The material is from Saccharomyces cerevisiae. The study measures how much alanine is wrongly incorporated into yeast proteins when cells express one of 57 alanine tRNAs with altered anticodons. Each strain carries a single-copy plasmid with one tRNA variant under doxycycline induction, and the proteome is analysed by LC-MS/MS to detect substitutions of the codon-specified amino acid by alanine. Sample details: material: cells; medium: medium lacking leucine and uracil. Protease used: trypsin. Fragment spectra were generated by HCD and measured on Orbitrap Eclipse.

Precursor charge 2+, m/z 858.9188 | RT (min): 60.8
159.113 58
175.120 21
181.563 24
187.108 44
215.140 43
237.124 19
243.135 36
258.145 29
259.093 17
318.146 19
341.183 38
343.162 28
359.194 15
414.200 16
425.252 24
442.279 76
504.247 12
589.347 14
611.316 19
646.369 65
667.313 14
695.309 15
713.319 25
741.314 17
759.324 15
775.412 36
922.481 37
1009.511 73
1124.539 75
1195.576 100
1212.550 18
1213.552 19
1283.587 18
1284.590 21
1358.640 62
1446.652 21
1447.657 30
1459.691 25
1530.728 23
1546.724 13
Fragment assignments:
175.12  y1 +R
442.28  y3 +PK[+42.0106]
589.35  y4 +F
646.37  y5 +G
775.41  y6 +E
922.48  y7 +F
1009.51  y8 +S
1124.54  y9 +D
1195.58  y10 +A
1358.64  y11 +Y
1459.69  y12 +T
1530.73  y13 +A
187.11  b2 +SV
258.15  b3 +A
359.19  b4 +T
425.25  y3-NH3
341.18  b4-H2O
504.25  b5-H2O
159.11  a2
Likeliest peptide: SVATYADSFEGFPK[+42.0106]R - very high, 99%
Calculated monoisotopic mass: 1715.8155 Da
Mass error: +4.4 ppm
Matched intensity: 65%
Bond coverage: 12 of 14
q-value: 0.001
Protein: Aminopeptidase Y (APE3, P37302)
Protein positions: 496-510
Organism: Saccharomyces cerevisiae
Neutral mass: 1715.823 Da
Order not fixed by the main ion series: S1-V2, P13-K14